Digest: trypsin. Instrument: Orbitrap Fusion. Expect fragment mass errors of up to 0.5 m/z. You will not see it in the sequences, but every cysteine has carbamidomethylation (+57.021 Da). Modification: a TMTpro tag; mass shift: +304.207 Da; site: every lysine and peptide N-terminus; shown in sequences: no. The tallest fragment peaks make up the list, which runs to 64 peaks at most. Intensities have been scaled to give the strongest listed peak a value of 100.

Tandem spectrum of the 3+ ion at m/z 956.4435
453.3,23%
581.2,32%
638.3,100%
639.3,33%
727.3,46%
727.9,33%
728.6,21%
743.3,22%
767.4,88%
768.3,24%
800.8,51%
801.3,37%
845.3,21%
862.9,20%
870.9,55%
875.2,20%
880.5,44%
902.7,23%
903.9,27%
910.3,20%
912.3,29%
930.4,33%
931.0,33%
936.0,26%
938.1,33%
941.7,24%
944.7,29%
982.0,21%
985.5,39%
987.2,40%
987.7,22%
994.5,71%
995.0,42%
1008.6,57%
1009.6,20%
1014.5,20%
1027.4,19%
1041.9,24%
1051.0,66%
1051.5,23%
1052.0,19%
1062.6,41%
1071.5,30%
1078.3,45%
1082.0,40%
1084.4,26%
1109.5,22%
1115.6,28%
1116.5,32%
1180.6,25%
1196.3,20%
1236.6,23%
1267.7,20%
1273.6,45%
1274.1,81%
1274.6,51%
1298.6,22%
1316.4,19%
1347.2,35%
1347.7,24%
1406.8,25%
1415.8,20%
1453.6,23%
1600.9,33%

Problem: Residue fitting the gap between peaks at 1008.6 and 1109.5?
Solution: Gap 100.9: threonine (T), residue mass 101.0.

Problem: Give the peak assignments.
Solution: 453.3: y3+, 581.2: y4+, 638.3: y5+, 639.3: y5+ isotope, 743.3: y14++, 767.4: y6+, 768.3: y6+ isotope, 800.8: b11++, 870.9: b13-H2O++, 880.5: y7+, 930.4: b14++, 985.5: b16-H2O++, 994.5: b16++, 1008.6: y9+, 1009.6: y9+ isotope, 1051.0: b17++, 1109.5: y10+, 1115.6: b18++, 1180.6: y11+, 1196.3: b8+, 1267.7: y12+, 1273.6: b21++, 1347.2: b22++, 1453.6: b10+, 1600.9: b11+

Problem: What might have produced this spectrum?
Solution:
1) NQGQCGSCWAFSATGALEGQMFR [0.99]

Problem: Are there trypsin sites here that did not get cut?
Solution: No.

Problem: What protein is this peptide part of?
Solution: Cathepsin L1 preproprotein (CTSL1, H9EX37), residues 131 to 153 (other genes whose proteins hold it: 2).

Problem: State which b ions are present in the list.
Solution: b8, b10, b11, b14, b16, b17, b18, b21 and b22.

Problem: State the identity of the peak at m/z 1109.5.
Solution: m/z 1109.5 represents y10+, namely the last 10 residues (TGALEGQMFR), charge 1+.